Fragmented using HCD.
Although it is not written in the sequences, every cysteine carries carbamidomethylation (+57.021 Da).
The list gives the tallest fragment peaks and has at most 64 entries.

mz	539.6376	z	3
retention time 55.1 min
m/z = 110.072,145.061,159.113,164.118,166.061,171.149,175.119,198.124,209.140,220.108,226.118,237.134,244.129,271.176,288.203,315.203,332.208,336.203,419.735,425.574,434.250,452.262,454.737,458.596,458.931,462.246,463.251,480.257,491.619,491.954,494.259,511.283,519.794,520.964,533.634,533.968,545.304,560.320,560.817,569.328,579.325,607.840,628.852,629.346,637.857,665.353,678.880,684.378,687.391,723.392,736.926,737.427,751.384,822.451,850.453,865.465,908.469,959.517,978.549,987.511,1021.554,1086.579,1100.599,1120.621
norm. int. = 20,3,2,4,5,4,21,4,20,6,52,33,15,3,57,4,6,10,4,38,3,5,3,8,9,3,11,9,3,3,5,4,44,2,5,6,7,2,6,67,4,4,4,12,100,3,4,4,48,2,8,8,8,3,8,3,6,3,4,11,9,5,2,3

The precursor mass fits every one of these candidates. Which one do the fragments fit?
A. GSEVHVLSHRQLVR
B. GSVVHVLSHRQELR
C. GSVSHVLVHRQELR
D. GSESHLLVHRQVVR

Which one? B, GSVVHVLSHRQELR.

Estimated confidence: 0.99
Peak identities:
y10(2+)	637.857
y9(2+)	569.328
y2	288.203
b3-H2O	226.118
y11(2+)	687.391
y8(2+)	519.794
VH internal	237.134
y1	175.119
VH-CO internal	209.140
immonium H	110.072
b3	244.129
y10-NH3(2+)	629.346
y7(2+)	463.251
VVH internal	336.203
y8-NH3	1021.554
y11(3+) M+1	458.931
b5	480.257
y11(3+)	458.596
y12(2+) M+1	737.427
y12(2+)	736.926
y4	545.304
parent-H2O(3+) M+1	533.968
y9-NH3(2+)	560.817
y7-NH3	908.469
a5	452.262
parent-H2O(3+)	533.634
y11-NH3(2+)	678.880
b6	579.325
y6(2+)	419.735
y10-H2O(2+)	628.852
y8-NH3(2+)	511.283
y5-NH3	684.378
b5-H2O	462.246
y12(3+) M+1	491.954
y9-NH3	1120.621
y7-NH3(2+)	454.737
b12(2+)	665.353
y2-NH3	271.176
y12(3+)	491.619
b2	145.061
y9-H2O(2+)	560.320